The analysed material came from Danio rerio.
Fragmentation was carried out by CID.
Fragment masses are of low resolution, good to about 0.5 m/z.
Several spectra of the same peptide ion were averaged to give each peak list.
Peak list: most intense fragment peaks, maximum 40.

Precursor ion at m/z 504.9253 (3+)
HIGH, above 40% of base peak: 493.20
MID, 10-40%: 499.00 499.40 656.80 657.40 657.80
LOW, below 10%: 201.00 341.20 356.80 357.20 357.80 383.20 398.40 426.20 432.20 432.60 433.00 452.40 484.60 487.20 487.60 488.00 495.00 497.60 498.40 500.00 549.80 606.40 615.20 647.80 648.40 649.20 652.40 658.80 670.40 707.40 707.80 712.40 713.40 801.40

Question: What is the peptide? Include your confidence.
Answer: VTTIKEEPYAM[Oxidation]SK
P(correct): 99%
Could also be: -

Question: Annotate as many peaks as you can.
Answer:
y11^2	656.80
p-H2O^3	499.00
y6^2	356.80
y12^2	707.40
y6	712.40
b2	201.00
y9^2	549.80
y10^2	606.40
b7	801.40
y6+i	713.40

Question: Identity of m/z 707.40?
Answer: The peak at m/z 707.40 comes from y12^2, that is, the last 12 residues (TTIKEEPYAMSK), charge 2+.

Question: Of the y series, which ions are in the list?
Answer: y6, y9, y10, y11 and y12.

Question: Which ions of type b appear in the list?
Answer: b2 and b7.